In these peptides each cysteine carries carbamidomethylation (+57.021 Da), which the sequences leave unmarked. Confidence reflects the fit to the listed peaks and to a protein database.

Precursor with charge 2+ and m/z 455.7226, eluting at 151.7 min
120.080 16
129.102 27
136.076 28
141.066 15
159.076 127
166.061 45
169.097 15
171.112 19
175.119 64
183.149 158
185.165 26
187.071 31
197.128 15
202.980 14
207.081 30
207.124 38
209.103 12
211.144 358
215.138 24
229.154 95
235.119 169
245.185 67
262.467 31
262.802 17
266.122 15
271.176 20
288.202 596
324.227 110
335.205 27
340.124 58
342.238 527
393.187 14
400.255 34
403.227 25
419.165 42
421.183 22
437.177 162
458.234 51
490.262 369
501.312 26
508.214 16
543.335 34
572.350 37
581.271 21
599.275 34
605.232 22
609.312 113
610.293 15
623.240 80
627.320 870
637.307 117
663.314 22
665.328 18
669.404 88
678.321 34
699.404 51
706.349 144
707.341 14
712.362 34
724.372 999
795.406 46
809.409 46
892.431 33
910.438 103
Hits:
#1 DAPHSDLR (confidence 0.99)
Mods: none
Error: +0.2 ppm
Explained intensity: 61%
Order taken from the database: none
Annotated peaks:
159.08 a2
169.10 internal-AP
175.12 y1
187.07 b2
207.12 internal-PH-CO
235.12 internal-PH
271.18 y2-NH3
288.20 y2
340.12 internal-HSD
393.19 a4
403.23 y3
421.18 b4
437.18 internal-PHSD
490.26 y4
508.21 b5
605.23 b6-H2O
609.31 y5-H2O
610.29 y5-NH3
623.24 b6
627.32 y5
707.34 y6-NH3
724.37 y6
795.41 y7
910.44 precursor

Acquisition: The sample under study is from Schaalia odontolytica. Cells grown 24 h in BHI; SDS boiling, freeze-thaw and washes to purify cell walls; mutanolysin release of cell wall proteins; FASP trypsin digestion; C18 cleanup; nanoLC-MS/MS on Orbitrap Fusion. Sample details: material: cell wall; medium: brain heart infusion (BHI) broth; time: 24 h growth; extract: mutanolysin-released cell wall proteins. Enzyme: trypsin. Mass spectrometer: Orbitrap Fusion.